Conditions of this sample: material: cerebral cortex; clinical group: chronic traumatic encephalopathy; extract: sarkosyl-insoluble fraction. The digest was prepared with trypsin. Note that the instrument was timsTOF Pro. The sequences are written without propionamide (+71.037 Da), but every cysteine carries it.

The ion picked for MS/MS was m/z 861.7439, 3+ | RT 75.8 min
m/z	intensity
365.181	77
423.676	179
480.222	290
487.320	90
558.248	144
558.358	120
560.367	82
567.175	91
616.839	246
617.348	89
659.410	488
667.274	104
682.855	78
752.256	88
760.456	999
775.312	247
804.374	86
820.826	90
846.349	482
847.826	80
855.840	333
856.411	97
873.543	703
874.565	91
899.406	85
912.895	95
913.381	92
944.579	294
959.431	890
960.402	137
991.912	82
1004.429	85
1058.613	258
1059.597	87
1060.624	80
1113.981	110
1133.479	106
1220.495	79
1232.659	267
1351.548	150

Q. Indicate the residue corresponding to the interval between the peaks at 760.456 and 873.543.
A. Between the peaks lies a gap of 113.087, matching leucine or isoleucine (L/I), for which the residue mass is 113.084.

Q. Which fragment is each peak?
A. y_7 = 760.456, b_9 = 959.431, y_8 = 873.543, y_6 = 659.410, b_8 = 846.349, b_15²⁺ = 855.840, y_9 = 944.579, b_9²⁺ = 480.222, y_11 = 1232.659, y_10 = 1058.613, b_7 = 775.312, y_11²⁺ = 616.839, b_8²⁺ = 423.676, b_12 = 1351.548, y_5 = 558.358, b_10 = 1133.479, b_12-H2O²⁺ = 667.274, int CSMC = 567.175, y_4 = 487.320, y_14-NH3²⁺ = 804.374, b_18-H2O²⁺ = 1004.429, b_11 = 1220.495

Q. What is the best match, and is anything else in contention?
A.
1. KTDDDAEAICSMCNALTTAQIVK: 99%